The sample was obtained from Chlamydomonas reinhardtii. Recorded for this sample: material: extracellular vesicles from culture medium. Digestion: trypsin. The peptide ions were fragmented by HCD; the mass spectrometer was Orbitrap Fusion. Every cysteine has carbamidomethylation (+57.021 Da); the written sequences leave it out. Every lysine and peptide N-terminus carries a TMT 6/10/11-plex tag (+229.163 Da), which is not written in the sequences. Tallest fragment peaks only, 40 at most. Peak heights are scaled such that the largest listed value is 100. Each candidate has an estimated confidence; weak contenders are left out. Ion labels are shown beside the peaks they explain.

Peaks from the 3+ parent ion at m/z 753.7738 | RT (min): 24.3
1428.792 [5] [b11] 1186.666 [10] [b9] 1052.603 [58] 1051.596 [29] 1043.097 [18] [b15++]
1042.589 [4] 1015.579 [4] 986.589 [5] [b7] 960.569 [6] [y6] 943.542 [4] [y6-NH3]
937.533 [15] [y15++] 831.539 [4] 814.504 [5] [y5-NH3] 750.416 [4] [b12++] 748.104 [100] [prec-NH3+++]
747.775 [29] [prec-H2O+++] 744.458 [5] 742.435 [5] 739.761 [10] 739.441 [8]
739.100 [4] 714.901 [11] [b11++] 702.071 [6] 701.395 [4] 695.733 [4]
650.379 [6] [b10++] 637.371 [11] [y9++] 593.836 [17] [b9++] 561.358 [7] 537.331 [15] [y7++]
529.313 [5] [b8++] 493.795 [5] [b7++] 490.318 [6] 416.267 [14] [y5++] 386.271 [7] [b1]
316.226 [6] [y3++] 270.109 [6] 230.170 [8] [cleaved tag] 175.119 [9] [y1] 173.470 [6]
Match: RGSILTEAELEAEVKR, very high, 98%
Molecular formula: C92[13C]8H173N25[15N]2O31
Monoisotopic mass: 2258.3000 Da
Explained intensity: 65%
Bond coverage: 9 of 15
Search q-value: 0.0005
Protein: Ion transport domain-containing protein (CHLRE_10g434600v5, A0A2K3DA34)
Protein positions: 1833-1848
Taxon: Chlamydomonas reinhardtii
Neutral mass: 2258.300 Da